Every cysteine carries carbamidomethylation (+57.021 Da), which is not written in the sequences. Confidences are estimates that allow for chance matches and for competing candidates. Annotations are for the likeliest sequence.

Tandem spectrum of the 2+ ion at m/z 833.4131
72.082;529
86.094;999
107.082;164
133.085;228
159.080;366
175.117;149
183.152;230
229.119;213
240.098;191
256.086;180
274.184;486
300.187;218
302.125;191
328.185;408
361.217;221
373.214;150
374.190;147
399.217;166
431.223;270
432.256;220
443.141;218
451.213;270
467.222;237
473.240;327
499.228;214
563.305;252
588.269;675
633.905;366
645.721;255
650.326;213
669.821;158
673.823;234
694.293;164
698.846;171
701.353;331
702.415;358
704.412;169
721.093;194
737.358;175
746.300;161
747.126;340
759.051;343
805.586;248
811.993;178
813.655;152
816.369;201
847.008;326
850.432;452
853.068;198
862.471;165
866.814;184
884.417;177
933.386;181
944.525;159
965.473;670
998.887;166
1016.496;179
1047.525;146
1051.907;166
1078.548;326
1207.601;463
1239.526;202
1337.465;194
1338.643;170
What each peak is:
175.117 → y1 +R
274.184 → y2 +V
361.217 → y3 +S
432.256 → y4 +A
563.305 → y5 +M
650.326 → y6 +S
737.358 → y7 +S
850.432 → y8 +L
965.473 → y9 +D
1078.548 → y10 +L
1207.601 → y11 +E
1338.643 → y12 +M
669.821 → y12²⁺
229.119 → b2 +ID
328.185 → b3 +V
588.269 → b5 +ME
701.353 → b6 +L
816.369 → b7 +D
1016.496 → b9 +LS
300.187 → a3
473.240 → int. VMEL
72.082 → imm(V)
86.094 → imm(L/I)
Candidate: IDVMELDLSSMASVR
Confidence in the match: 99%
Modified residues: none
Formula: C69H120N18O25S2
Calculated mass: 1664.8113 Da
Error: +0.2 ppm
Share of listed intensity explained: 48%
Cleavages seen: 13 of 14
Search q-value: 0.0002
Protein: Short-chain dehydrogenase TIC 32 (L484_024263, W9QPK6)
Location: 82-96
Residues the ladder does not order: I1-D2

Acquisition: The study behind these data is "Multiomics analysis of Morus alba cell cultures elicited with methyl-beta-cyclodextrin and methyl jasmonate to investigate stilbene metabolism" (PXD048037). Organism: Morus alba. Conditions of this sample: material: suspension culture cells; extract: total protein, phenol extraction, tryptic digest; time: 24 h. The peptides result from digestion with trypsin. Instrument: 6550 iFunnel Q-TOF LC/MS; fragmentation: CID.